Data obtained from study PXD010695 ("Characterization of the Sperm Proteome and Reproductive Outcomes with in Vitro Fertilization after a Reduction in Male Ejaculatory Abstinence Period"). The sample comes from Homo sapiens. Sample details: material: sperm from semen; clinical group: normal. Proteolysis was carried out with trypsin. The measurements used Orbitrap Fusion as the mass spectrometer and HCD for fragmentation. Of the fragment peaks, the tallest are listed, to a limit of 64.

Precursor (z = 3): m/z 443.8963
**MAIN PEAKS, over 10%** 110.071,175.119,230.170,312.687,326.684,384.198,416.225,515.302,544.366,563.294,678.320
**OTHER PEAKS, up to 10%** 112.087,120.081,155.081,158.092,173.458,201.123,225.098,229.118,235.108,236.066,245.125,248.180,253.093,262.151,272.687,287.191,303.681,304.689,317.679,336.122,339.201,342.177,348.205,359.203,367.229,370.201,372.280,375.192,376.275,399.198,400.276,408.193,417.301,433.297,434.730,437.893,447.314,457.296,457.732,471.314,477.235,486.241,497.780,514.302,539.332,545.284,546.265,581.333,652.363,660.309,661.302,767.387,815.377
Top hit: [+229.1629]-GLDHDFGPSR (very strong)
Elemental formula: C55[13C]4H89N16[15N]O18 | Calculated mass: 1328.6676 Da | Precursor mass error: -0.4 ppm | Explained intensity: 81% | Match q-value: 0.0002 | Protein: Tight junction protein 2 (TJP2, Q9UDY2) | Position in protein: 224-233 | Taxon: Homo sapiens | Stretches of unproven order: none
Explained peaks:
110.071 immonium H
112.087 immonium R-NH3
120.081 immonium F
155.081 internal GP
158.092 y1-NH3
175.119 y1
201.123 internal LD-CO
225.098 internal DH-CO
229.118 internal LD
230.170 whole tag
245.125 y2-NH3
253.093 internal DH
262.151 y2
287.191 b1
317.679 b4-H2O++
326.684 b4++
342.177 y3-NH3
359.203 y3
372.280 a2
375.192 b5-H2O++
384.198 b5++
399.198 y4-NH3
400.276 b2
408.193 y7++
416.225 y4
437.893 precursor-H2O+++
457.732 b6++
477.235 b7-H2O++
486.241 b7++
515.302 b3
545.284 y5-H2O
546.265 y5-NH3
563.294 y5
652.363 b4
660.309 y6-H2O
678.320 y6
767.387 b5
815.377 y7